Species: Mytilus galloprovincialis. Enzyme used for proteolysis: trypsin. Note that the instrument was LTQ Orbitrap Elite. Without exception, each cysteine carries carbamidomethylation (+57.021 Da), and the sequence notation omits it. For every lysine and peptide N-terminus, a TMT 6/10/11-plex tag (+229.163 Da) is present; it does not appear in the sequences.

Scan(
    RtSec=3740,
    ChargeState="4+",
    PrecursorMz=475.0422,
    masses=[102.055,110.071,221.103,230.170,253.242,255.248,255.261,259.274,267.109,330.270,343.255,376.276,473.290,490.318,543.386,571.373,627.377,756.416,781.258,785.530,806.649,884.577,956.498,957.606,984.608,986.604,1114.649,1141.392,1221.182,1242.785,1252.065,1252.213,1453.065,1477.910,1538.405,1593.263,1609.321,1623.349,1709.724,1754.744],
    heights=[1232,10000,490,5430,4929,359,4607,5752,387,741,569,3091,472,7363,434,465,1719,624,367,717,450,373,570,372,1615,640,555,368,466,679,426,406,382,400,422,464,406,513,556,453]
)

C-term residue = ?
Lysine (K).

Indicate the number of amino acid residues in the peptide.
10 residues.

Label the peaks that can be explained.
m/z 376.276: y1+ +K
m/z 490.318: y2+ +N
m/z 627.377: y3+ +H
m/z 756.416: y4+ +E
m/z 956.498: y6+ +AE
m/z 343.255: b1+ +L
m/z 571.373: b6++
m/z 473.290: y2-NH3+
m/z 267.109: internal-EH
m/z 102.055: E immonium
m/z 110.071: H immonium
m/z 230.170: tag ion

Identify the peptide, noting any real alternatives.
LKIQAEEHNK, probability 99%

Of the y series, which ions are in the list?
y1, y2, y3, y4 and y6.